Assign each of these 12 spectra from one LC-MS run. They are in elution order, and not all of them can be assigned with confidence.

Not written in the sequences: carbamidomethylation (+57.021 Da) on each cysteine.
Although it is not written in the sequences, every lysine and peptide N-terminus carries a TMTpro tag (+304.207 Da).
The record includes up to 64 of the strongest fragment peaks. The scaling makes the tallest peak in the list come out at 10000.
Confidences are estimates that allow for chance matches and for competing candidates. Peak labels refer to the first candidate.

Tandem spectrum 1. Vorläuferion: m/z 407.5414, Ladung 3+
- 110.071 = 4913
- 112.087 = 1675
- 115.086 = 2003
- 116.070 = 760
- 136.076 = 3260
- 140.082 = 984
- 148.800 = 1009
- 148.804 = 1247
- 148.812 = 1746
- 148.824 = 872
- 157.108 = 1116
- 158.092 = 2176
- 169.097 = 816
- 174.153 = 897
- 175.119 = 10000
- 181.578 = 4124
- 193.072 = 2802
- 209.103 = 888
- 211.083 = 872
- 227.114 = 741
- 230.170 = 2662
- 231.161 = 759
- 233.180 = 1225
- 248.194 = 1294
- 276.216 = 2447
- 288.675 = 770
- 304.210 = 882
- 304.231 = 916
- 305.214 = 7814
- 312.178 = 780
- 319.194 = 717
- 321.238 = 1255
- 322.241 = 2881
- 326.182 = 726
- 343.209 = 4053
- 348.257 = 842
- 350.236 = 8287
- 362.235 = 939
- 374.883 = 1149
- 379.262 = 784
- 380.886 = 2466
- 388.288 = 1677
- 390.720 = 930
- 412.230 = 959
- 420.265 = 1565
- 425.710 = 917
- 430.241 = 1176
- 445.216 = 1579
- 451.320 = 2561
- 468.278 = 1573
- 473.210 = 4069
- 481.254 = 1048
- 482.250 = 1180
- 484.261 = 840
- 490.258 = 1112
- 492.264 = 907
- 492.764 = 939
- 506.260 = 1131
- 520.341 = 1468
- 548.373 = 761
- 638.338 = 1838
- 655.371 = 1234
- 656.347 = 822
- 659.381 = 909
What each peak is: 175.119 [y1 +R], 343.209 [y3 +PA], 468.278 [b1 +Y], 157.108 [y1-H2O], 158.092 [y1-NH3], 326.182 [y3-NH3], 412.230 [y4-H3PO4], 655.371 [y6-H3PO4], 390.720 [b4-H3PO4^2+], 374.883 [p-H3PO4^3+], 112.087 [imm. R-NH3], 136.076 [imm. Y], 305.214 [cleaved tag]
Proposed sequence: YSRS[Phospho]PAR 0.65; YS[Phospho]RSPAR 0.30

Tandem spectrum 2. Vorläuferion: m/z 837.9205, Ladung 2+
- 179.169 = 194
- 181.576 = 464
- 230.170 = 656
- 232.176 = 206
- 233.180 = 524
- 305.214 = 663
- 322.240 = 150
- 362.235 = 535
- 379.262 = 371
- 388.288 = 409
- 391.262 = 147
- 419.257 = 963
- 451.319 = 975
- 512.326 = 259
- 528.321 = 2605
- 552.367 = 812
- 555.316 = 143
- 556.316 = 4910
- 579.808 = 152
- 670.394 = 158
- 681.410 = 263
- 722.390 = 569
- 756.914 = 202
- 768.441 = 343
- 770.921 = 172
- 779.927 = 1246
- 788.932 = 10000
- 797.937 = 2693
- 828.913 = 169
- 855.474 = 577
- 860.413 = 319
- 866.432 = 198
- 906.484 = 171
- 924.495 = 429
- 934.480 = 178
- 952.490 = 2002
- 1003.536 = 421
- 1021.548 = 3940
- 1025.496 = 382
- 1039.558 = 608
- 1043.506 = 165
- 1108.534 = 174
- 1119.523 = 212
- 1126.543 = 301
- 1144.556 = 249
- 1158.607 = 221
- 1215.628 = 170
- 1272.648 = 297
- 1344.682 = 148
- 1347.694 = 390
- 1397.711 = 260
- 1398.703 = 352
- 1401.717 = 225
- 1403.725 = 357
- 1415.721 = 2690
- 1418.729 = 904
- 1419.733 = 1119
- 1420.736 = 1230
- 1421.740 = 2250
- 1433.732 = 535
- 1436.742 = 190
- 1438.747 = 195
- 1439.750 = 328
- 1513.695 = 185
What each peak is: 451.319 [y1 +K], 552.367 [y2 +T], 681.410 [y3 +E], 768.441 [y4 +S], 855.474 [y5 +S], 1119.523 [y7 +PS[Phospho]], 362.235 [b1 +G], 419.257 [b2 +G], 556.316 [b3 +H], 924.495 [y6-H3PO4], 1021.548 [y7-H3PO4], 1158.607 [y8-H3PO4], 579.808 [y8-H3PO4^2+], 1215.628 [y9-H3PO4], 722.390 [b5-H3PO4], 1025.496 [b8-H3PO4], 1126.543 [b9-H3PO4], 391.262 [a2], 528.321 [a3], 788.932 [p-H3PO4^2+], 828.913 [p-H2O^2+], 305.214 [cleaved tag]
Proposed sequence: GGHPS[Phospho]SSETK 0.98

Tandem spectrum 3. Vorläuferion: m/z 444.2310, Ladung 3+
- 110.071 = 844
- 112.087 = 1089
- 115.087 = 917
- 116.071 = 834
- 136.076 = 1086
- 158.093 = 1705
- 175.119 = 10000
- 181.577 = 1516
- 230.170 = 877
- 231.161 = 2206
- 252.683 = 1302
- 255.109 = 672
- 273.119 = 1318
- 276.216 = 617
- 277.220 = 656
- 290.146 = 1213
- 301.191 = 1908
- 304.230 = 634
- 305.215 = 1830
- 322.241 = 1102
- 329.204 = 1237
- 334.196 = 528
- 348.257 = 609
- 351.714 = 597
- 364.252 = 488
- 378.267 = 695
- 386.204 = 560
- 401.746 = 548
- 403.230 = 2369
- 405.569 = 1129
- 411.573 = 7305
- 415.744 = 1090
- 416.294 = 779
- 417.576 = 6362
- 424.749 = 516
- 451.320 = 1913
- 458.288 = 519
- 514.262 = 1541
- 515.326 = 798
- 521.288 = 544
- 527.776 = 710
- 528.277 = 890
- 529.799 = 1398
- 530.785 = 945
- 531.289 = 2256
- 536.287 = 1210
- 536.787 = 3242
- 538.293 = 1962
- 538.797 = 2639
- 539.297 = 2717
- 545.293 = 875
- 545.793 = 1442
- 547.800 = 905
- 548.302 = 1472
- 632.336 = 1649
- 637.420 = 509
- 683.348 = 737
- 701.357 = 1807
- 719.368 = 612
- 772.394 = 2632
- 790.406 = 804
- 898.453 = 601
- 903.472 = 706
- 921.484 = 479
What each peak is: 175.119 [y1 +R], 290.146 [y2 +D], 403.230 [y3 +L], 531.289 [y4 +Q], 632.336 [y5 +T], 231.161 [b1^2+ +R], 158.093 [y1-NH3], 273.119 [y2-NH3], 386.204 [y3-NH3], 514.262 [y4-NH3], 701.357 [y6-H3PO4], 772.394 [y7-H3PO4], 515.326 [b2-NH3], 301.191 [b3-H3PO4^2+], 351.714 [b4-H3PO4^2+], 415.744 [b5-H3PO4^2+], 529.799 [b7-H3PO4^2+], 411.573 [p-H3PO4^3+], 112.087 [imm. R-NH3], 305.215 [cleaved tag]
Proposed sequence: RAS[Phospho]TQLDR 0.98

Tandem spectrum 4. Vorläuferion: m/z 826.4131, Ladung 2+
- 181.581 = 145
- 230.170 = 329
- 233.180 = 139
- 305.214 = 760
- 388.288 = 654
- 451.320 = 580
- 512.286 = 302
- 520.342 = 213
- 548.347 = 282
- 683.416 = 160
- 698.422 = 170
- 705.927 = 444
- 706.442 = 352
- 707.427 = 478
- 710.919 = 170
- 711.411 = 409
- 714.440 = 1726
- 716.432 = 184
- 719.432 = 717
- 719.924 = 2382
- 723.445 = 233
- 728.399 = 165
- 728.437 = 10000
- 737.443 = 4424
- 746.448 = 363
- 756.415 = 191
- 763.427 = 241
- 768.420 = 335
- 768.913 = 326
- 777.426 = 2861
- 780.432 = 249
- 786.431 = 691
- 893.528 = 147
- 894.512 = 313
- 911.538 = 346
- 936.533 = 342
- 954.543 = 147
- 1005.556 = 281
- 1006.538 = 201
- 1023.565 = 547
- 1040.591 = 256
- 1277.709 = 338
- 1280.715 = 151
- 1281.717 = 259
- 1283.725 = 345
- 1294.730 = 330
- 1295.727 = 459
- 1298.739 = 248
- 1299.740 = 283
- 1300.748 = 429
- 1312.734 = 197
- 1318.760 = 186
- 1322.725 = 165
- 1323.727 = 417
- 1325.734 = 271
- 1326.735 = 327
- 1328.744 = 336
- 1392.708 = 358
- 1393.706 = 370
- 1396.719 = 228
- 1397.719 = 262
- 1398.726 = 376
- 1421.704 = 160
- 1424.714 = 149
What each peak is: 451.320 [y1 +K], 548.347 [b2 +SR], 711.411 [b3 +Y], 756.415 [y3-H2O], 780.432 [b4-H3PO4], 936.533 [b5-H3PO4], 520.342 [a2], 683.416 [a3], 777.426 [p-H3PO4^2+], 305.214 [cleaved tag]
Proposed sequence: SRYS[Phospho]RS[Phospho]K 0.90

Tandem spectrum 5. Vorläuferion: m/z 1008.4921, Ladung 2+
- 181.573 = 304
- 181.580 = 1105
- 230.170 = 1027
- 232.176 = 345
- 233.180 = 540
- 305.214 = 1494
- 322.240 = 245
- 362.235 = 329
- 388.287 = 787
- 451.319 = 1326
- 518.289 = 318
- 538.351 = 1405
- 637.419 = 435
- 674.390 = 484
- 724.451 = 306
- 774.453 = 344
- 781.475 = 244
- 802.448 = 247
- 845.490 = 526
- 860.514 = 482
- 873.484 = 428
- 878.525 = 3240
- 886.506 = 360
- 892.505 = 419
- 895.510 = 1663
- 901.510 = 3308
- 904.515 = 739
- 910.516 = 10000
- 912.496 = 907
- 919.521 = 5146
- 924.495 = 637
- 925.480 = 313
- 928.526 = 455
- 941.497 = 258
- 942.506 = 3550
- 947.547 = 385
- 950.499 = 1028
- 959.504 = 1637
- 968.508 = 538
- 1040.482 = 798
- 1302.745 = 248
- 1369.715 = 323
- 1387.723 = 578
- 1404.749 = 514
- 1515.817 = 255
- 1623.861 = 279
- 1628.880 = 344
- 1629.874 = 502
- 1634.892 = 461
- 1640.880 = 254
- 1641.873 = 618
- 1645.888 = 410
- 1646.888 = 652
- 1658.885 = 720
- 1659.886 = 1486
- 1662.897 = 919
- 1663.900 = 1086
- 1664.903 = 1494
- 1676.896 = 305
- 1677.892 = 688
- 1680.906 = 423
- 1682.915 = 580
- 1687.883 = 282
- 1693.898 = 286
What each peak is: 451.319 [y1 +K], 538.351 [y2 +S], 637.419 [y3 +V], 724.451 [y4 +S], 781.475 [y5 +G], 878.525 [y6 +P], 362.235 [b1 +G], 860.514 [y6-H2O], 947.547 [y7-H3PO4], 1302.745 [y10-H3PO4], 518.289 [b3-H3PO4], 674.390 [b4-H3PO4], 802.448 [b5-H3PO4], 873.484 [b6-H3PO4], 1040.482 [b7-H3PO4], 959.504 [p-H3PO4^2+], 305.214 [cleaved tag]
Proposed sequence: GS[Phospho]SRQAS[Phospho]PGSVSK 0.50; GSS[Phospho]RQAS[Phospho]PGSVSK 0.50

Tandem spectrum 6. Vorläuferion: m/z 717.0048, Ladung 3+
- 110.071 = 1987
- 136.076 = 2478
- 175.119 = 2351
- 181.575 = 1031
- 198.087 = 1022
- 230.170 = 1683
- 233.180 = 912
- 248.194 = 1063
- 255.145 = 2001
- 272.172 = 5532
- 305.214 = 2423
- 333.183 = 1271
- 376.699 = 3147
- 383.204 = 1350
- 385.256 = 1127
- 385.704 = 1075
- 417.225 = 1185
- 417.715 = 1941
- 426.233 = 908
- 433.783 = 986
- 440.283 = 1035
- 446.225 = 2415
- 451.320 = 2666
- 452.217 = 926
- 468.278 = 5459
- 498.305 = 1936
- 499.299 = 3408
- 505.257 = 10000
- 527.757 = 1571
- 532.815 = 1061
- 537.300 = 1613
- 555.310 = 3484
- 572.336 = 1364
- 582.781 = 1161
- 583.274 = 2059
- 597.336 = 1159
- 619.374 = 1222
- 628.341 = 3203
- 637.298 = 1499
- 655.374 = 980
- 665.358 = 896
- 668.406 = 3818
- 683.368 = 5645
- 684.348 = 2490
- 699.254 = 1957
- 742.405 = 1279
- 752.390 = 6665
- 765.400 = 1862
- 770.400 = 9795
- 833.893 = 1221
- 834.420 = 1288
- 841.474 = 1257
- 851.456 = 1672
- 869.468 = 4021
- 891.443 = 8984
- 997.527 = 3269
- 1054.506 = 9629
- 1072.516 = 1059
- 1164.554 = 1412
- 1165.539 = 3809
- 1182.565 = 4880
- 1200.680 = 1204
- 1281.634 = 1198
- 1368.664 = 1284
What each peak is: 175.119 [y1 +R], 272.172 [y2 +P], 385.256 [y3 +I], 499.299 [y4 +N], 628.341 [y5 +E], 765.400 [y6 +H], 383.204 [y6^2+], 468.278 [b1 +Y], 555.310 [b2 +S], 683.368 [b3 +Q], 770.400 [b4 +S], 869.468 [b5 +V], 997.527 [b6 +Q], 255.145 [y2-NH3], 834.420 [y7-H3PO4], 417.715 [y7-H3PO4^2+], 891.443 [y8-H3PO4], 446.225 [y8-H3PO4^2+], 1054.506 [y9-H3PO4], 527.757 [y9-H3PO4^2+], 1182.565 [y10-H3PO4], 1281.634 [y11-H3PO4], 1368.664 [y12-H3PO4], 537.300 [b2-H2O], 665.358 [b3-H2O], 752.390 [b4-H2O], 851.456 [b5-H2O], 833.893 [b12-H3PO4^2+], 440.283 [a1], 655.374 [a3], 742.405 [a4], 841.474 [a5], 684.348 [p-H3PO4^3+], 110.071 [imm. H], 136.076 [imm. Y], 305.214 [cleaved tag]
Proposed sequence: YSQSVQYGS[Phospho]HENIPR 0.99

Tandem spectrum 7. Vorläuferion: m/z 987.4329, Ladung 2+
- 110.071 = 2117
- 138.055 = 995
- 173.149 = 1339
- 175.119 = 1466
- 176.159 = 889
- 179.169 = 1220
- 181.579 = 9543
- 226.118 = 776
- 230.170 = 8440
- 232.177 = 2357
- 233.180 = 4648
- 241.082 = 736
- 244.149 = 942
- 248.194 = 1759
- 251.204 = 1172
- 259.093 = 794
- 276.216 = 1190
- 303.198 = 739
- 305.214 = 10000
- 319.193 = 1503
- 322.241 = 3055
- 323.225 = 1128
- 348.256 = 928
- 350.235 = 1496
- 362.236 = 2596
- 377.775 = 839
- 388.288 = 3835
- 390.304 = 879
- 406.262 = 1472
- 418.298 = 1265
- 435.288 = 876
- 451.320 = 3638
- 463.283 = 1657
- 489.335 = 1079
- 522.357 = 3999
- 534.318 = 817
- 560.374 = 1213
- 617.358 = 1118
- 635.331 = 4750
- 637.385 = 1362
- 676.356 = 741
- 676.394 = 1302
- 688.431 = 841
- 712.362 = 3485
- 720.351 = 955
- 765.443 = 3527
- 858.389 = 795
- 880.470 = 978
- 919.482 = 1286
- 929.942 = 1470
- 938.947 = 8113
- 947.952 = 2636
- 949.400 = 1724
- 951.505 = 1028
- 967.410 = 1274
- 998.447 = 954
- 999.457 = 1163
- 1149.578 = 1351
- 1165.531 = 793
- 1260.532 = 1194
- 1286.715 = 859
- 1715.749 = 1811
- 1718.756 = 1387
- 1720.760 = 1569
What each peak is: 175.119 [y1 +R], 712.362 [y6], 998.447 [y10], 406.262 [b1 +T], 534.318 [b2 +Q], 617.358 [b3-H3PO4], 305.214 [cleaved tag], 999.457 [y10 13C]
Proposed sequence: TQT[Phospho]CTGGGDYSLSSR 0.65; TQTCT[Phospho]GGGDYSLSSR 0.25

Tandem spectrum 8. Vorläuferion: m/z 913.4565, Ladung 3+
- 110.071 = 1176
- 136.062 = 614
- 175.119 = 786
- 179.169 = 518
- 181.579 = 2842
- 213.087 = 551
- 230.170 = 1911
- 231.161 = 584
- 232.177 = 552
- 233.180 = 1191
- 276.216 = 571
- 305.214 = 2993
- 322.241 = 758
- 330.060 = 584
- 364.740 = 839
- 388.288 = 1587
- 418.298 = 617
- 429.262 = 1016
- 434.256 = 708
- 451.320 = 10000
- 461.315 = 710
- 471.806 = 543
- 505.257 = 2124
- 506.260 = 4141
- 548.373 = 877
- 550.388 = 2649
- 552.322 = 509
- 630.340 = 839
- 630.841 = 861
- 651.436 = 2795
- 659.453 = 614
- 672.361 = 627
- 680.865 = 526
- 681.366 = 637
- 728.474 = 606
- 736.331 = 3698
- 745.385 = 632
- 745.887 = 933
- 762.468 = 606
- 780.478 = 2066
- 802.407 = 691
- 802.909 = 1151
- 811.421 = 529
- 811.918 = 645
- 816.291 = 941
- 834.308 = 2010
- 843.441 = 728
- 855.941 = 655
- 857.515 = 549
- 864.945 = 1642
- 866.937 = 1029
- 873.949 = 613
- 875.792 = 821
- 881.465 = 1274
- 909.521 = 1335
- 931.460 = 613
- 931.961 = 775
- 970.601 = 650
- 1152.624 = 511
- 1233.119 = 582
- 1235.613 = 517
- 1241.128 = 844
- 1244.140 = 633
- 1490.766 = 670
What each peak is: 451.320 [y1 +K], 550.388 [y2 +V], 651.436 [y3 +T], 780.478 [y4 +E], 909.521 [y5 +E], 461.315 [b1 +R], 231.161 [b1^2+], 659.453 [b3 +VV], 762.468 [y4-H2O], 728.474 [b4-H3PO4], 364.740 [b4-H3PO4^2+], 857.515 [b5-H3PO4], 429.262 [b5-H3PO4^2+], 970.601 [b6-H3PO4], 630.340 [b8-H3PO4^2+], 680.865 [b9-H3PO4^2+], 745.385 [b10-H3PO4^2+], 802.407 [b11-H3PO4^2+], 305.214 [cleaved tag], 630.841 [b8-H3PO4^2+ 13C], 681.366 [b9-H3PO4^2+ 13C], 745.887 [b10-H3PO4^2+ 13C], 802.909 [b11-H3PO4^2+ 13C]
Proposed sequence: RVVS[Phospho]EICETENQEETVK 0.99

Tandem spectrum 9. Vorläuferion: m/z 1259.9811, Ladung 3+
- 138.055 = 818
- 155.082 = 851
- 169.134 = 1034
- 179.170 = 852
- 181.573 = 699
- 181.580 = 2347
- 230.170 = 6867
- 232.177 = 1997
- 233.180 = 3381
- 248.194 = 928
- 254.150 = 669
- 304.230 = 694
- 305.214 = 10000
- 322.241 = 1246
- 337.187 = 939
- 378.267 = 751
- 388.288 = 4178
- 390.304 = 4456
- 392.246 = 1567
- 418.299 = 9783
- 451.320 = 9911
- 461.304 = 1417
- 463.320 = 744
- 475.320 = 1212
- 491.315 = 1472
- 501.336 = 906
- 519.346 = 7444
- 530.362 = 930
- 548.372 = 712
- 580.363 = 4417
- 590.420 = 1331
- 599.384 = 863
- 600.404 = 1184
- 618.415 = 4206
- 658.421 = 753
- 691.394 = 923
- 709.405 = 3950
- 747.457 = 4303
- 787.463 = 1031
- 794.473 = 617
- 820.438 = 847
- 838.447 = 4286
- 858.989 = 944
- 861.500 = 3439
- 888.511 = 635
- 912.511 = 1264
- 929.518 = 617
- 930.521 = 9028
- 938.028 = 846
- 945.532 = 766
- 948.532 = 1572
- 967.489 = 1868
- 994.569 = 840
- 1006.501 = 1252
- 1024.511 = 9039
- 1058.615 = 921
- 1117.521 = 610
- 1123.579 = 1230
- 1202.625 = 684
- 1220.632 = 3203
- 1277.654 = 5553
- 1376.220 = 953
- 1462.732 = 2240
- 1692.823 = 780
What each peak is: 451.320 [y1 +K], 580.363 [y2 +E], 709.405 [y3 +E], 838.447 [y4 +E], 967.489 [y5 +E], 1024.511 [y6 +G], 1123.579 [y7 +V], 1220.632 [y8 +P], 1277.654 [y9 +G], 1462.732 [y11 +GQ], 1692.823 [y13 +TE], 418.299 [b1 +L], 519.346 [b2 +T], 618.415 [b3 +V], 747.457 [b4 +E], 861.500 [b5 +N], 691.394 [y3-H2O], 820.438 [y4-H2O], 1006.501 [y6-H2O], 1202.625 [y8-H2O], 501.336 [b2-H2O], 600.404 [b3-H2O], 930.521 [b6-H3PO4], 794.473 [b9-H3PO4^2+], 858.989 [b10-H3PO4^2+], 938.028 [b12-H3PO4^2+], 994.569 [b13-H3PO4^2+], 390.304 [a1], 590.420 [a3], 155.082 [int(GP)], 254.150 [int(GPV)], 530.362 [int(PK)], 658.421 [int(PKQ)], 787.463 [int(PKQE)], 888.511 [int(PKQET)], 945.532 [int(PKQETG)], 305.214 [cleaved tag]
Proposed sequence: LTVENS[Phospho]PKQETGITEGQGPVGEEEEK 0.85; LTVENSPKQET[Phospho]GITEGQGPVGEEEEK 0.10

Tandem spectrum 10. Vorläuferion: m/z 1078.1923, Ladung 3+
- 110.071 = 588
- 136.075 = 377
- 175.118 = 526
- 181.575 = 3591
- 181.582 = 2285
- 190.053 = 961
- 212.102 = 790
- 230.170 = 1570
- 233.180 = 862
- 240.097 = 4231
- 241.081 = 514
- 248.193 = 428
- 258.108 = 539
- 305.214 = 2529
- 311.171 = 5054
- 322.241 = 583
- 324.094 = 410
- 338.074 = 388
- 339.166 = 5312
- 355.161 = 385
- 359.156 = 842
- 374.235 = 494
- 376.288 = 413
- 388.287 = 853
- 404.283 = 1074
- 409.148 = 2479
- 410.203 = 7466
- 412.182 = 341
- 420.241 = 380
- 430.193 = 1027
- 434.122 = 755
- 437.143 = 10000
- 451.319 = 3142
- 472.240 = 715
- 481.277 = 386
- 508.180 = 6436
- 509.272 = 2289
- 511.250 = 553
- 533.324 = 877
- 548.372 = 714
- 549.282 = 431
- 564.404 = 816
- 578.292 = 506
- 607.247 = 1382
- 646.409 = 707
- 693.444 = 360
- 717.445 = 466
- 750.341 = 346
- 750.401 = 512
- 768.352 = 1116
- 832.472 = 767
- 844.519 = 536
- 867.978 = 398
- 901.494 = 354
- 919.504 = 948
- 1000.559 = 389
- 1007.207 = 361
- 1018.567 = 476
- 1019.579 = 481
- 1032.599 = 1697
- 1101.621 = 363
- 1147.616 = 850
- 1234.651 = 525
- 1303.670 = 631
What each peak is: 451.319 [y1 +K], 564.404 [y2 +L], 693.444 [y3 +E], 1032.599 [y6 +PQN], 404.283 [b1 +V], 533.324 [b2 +E], 646.409 [b3 +L], 717.445 [b4 +A], 832.472 [b5 +D], 919.504 [b6 +S], 1018.567 [b7 +V], 1147.616 [b8 +E], 1234.651 [b9 +S], 1101.621 [y7-H3PO4], 901.494 [b6-H2O], 1000.559 [b7-H2O], 1303.670 [b10-H3PO4], 376.288 [a1], 110.071 [imm. H], 305.214 [cleaved tag], 1019.579 [b7 13C]
Proposed sequence: VELADSVESS[Phospho]PPSITHS[Phospho]PQNELK 0.45; VELADSVESSPPSIT[Phospho]HS[Phospho]PQNELK 0.20; VELADSVESSPPS[Phospho]ITHS[Phospho]PQNELK 0.15; VELADSVESS[Phospho]PPSIT[Phospho]HSPQNELK 0.05

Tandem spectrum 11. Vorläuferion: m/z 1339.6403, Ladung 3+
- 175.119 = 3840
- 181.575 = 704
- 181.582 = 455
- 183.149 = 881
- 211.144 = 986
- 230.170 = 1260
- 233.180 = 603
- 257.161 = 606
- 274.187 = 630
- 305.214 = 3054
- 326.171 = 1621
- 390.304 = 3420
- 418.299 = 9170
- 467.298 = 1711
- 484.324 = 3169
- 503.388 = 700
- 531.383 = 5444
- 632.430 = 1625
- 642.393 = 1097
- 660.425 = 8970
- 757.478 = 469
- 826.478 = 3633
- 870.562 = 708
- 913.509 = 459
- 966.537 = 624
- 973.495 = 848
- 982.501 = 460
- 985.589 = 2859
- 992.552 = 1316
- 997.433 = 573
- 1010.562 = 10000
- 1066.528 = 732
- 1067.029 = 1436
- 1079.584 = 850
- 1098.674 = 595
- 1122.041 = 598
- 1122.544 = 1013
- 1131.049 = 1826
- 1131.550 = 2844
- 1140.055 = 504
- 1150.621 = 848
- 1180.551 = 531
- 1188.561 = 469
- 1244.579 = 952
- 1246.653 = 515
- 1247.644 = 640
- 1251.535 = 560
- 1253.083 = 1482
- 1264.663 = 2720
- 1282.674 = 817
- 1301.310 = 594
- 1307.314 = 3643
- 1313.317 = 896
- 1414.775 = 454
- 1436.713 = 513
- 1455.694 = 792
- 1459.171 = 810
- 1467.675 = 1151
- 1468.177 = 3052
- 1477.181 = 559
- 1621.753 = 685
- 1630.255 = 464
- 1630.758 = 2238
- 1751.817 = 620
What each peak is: 175.119 [y1 +R], 274.187 [y2 +V], 484.324 [y4 +PL], 642.393 [y6 +GT], 826.478 [y8 +PS], 913.509 [y9 +S], 1010.562 [y10 +P], 418.299 [b1 +L], 531.383 [b2 +L], 660.425 [b3 +E], 757.478 [b4 +P], 870.562 [b5 +L], 985.589 [b6 +D], 1098.674 [b7 +L], 1414.775 [b11], 257.161 [y2-NH3], 467.298 [y4-NH3], 992.552 [y10-H2O], 1079.584 [y11-H3PO4], 1150.621 [y12-H3PO4], 1264.663 [y13-H3PO4], 1436.713 [y15-H3PO4], 973.495 [y21-H3PO4^2+], 1066.528 [y23-H3PO4^2+], 1131.049 [y24-H3PO4^2+], 1188.561 [y25-H3PO4^2+], 1253.083 [y26-H3PO4^2+], 1467.675 [y31-H3PO4^2+], 1630.255 [y34-H3PO4^2+], 390.304 [a1], 503.388 [a2], 632.430 [a3], 183.149 [int(PL-CO)], 211.144 [int(PL)], 326.171 [int(PLD)], 305.214 [cleaved tag], 1067.029 [y23-H3PO4^2+ 13C], 1131.550 [y24-H3PO4^2+ 13C], 1468.177 [y31-H3PO4^2+ 13C]
Proposed sequence: LLEPLDLSGGDEDEGEAAGGPRGDNAS[Phospho]PSPSGTPLVR 0.98

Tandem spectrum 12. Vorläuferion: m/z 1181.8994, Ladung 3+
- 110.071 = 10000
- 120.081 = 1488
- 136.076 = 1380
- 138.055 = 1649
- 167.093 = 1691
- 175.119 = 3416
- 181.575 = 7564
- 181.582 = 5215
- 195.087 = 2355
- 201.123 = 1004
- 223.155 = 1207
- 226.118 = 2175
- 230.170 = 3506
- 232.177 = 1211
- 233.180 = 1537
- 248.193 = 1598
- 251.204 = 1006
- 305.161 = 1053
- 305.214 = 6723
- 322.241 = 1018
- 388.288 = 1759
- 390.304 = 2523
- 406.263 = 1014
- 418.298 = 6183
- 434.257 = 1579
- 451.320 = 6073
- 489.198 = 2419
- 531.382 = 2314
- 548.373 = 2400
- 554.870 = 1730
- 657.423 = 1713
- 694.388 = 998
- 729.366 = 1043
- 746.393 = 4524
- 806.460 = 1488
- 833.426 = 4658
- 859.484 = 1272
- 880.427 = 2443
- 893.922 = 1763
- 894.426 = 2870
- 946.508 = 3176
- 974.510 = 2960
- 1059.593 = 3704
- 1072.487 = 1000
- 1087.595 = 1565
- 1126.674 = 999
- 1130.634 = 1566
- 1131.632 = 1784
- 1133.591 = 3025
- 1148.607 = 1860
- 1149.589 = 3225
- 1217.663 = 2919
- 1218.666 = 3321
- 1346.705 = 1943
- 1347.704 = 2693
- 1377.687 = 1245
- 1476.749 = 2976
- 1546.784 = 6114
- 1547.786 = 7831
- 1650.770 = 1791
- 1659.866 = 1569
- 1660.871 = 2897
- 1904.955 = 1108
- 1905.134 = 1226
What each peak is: 175.119 [y1 +R], 746.393 [y6], 833.426 [y7 +S], 946.508 [y8 +L], 1059.593 [y9 +L], 1130.634 [y10 +A], 1217.663 [y11 +S], 1346.705 [y12 +E], 1546.784 [y14 +AE], 1659.866 [y15 +I], 418.298 [b1 +L], 531.382 [b2 +L], 1072.487 [b7], 305.161 [y2-NH3], 729.366 [y6-NH3], 657.423 [b4-H3PO4], 859.484 [b6-H3PO4], 974.510 [b7-H3PO4], 1087.595 [b8-H3PO4], 893.922 [b15-H3PO4^2+], 390.304 [a1], 167.093 [int(GH-CO)], 195.087 [int(GH)], 201.123 [int(LS)], 226.118 [int(PQ)], 110.071 [imm. H], 120.081 [imm. F], 305.214 [cleaved tag], 894.426 [b15-H3PO4^2+ 13C], 1131.632 [y10 13C], 1218.666 [y11 13C], 1347.704 [y12 13C], 1547.786 [y14 13C], 1660.871 [y15 13C]
Proposed sequence: LLGS[Phospho]SDDLSSDSEGHIAEESALLSPQQAFR 0.55; LLGSS[Phospho]DDLSSDSEGHIAEESALLSPQQAFR 0.40

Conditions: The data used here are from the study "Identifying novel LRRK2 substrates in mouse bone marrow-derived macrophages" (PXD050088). The biological source of the sample is Mus musculus. Cells lysed in urea buffer, reduced, alkylated, digested with LysC and trypsin, TMTpro 16-plex labelled and pooled. Phosphopeptides enriched by sequential metal oxide affinity chromatography (SMOAC), basic reversed-phase fractionated, analysed on an Orbitrap Eclipse with HCD MS2 or SPS MS3. Protease used: trypsin. Spectra were acquired by HCD fragmentation; the instrument was Orbitrap Eclipse.